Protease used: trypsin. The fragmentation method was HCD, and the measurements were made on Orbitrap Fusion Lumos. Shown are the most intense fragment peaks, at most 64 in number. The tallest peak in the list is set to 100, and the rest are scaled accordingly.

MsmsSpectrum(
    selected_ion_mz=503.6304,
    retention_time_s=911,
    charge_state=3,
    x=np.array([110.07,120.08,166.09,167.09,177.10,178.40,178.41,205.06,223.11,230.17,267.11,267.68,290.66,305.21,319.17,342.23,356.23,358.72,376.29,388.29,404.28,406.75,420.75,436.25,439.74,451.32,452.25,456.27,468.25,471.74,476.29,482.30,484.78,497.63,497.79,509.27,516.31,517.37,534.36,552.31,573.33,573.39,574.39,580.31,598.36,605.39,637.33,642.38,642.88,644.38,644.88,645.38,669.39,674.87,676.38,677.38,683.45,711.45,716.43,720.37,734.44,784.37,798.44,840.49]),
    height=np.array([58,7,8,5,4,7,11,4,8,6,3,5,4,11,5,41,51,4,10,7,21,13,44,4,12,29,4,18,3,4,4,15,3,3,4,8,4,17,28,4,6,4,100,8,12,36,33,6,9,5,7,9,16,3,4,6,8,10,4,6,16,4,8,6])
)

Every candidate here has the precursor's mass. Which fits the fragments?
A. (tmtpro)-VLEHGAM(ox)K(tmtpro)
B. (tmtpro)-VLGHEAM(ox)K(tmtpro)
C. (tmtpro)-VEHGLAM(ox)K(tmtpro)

(B)

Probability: 99%
Peak annotations: b3 = 574.39 | imm. H = 110.07 | b4^2+ = 356.23 | b5^2+ = 420.75 | y3-CH4SO = 605.39 | y1 = 451.32 | y2-CH4SO = 534.36 | b1 = 404.28 | b6^2+ = 456.27 | b2 = 517.37 | y4-CH4SO = 734.44 | y3 = 669.39 | prec-CH4SO^3+ = 482.30 | y2 = 598.36 | intact tag = 305.21 | b4 = 711.45 | a1 = 376.29 | y4 = 798.44 | a4 = 683.45 | b5 = 840.49 | y5-CH4SO^2+ = 436.25 | internal HE = 267.11 | prec-H2O^3+ = 497.63 | y5^2+ = 468.25